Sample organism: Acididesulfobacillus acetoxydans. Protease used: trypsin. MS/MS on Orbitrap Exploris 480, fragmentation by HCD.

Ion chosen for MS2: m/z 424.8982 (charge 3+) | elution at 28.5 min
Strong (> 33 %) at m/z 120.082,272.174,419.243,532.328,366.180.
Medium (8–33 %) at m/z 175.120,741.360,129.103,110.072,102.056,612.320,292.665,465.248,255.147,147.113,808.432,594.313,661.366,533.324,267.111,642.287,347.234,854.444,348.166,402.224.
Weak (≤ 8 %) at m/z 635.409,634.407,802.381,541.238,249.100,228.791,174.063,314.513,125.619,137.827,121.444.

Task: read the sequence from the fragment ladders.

The precursor has m/z 424.8982 and charge 3+, which gives a neutral mass of 1271.673 Da.

Start at 19.018 (water plus a proton) and follow the y series from the C-terminus:
y1 175.120: +156.102 = R
y2 272.174: +97.054 = P
y3 419.243: +147.069 = F
y4 532.328: +113.085 = L/I
y5 661.366: +129.038 = E
Whole peptide (MH+) minus the last y ion: 611.31 = an open gap

b series, read from the N-terminus, beginning at a proton (1.007):
b(n) 366.180: +365.173 = an open gap
b(n) 465.248: +99.068 = V
b(n) 612.320: +147.072 = F
b(n) 741.360: +129.040 = E
b(n) 854.444: +113.084 = L/I
(MH+ - H2O) less the final b ion: 400.23 = an open gap

The steps fix [365.173]VFELFPR, where a mass stands for residues that they leave open. Read L as L or I.

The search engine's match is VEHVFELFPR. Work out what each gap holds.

Gap 365.173 -> VEH (365.170)
Calculated mass 1271.666 Da; observed 1271.673 Da.

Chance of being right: 0.99
Peak labels:
m/z 102.056: immonium E
m/z 110.072: immonium H
m/z 120.082: immonium F
m/z 175.120: y1+
m/z 249.100: internal EH-H2O
m/z 255.147: y2-NH3+
m/z 267.111: internal EH
m/z 272.174: y2+
m/z 348.166: b3-H2O+
m/z 366.180: b3+
m/z 419.243: y3+
m/z 465.248: b4+
m/z 532.328: y4+
m/z 594.313: b5-H2O+
m/z 612.320: b5+
m/z 661.366: y5+
m/z 741.360: b6+
m/z 854.444: b7+